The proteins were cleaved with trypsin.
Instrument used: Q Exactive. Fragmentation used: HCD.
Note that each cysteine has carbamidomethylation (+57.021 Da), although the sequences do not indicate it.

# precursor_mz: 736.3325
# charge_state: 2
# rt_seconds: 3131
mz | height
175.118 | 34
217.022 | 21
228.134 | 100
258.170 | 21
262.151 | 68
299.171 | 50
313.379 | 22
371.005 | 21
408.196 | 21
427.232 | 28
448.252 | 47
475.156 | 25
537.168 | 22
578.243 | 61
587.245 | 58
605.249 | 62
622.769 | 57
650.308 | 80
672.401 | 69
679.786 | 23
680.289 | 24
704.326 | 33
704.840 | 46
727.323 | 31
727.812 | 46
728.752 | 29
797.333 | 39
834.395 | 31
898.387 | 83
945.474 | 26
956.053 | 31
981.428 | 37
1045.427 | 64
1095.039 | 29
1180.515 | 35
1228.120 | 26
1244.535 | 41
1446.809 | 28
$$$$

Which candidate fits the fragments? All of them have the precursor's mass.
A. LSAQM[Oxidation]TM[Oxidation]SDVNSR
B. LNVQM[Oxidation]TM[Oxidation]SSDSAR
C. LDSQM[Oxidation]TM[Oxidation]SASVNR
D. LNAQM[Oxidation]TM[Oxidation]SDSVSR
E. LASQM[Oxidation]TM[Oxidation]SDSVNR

The answer is D, LNAQM[Oxidation]TM[Oxidation]SDSVSR. A count of matched b and y ions gives 3 for A, 5 for B, 2 for C, 14 for D and 2 for E.

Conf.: 0.99
Fragment matches: 175.118 [y1] | 228.134 [b2] | 262.151 [y2] | 299.171 [b3] | 427.232 [b4] | 448.252 [y4] | 578.243 [y10-H2O++] | 587.245 [y10++] | 622.769 [y11++] | 650.308 [y6] | 679.786 [y12++] | 680.289 [y12++ M+1] | 704.326 [precursor-CH4SO++] | 727.323 [precursor-H2O++] | 727.812 [precursor-NH3++] | 797.333 [y7] | 834.395 [y8-CH4SO] | 898.387 [y8] | 981.428 [y9-CH4SO] | 1045.427 [y9] | 1244.535 [y11]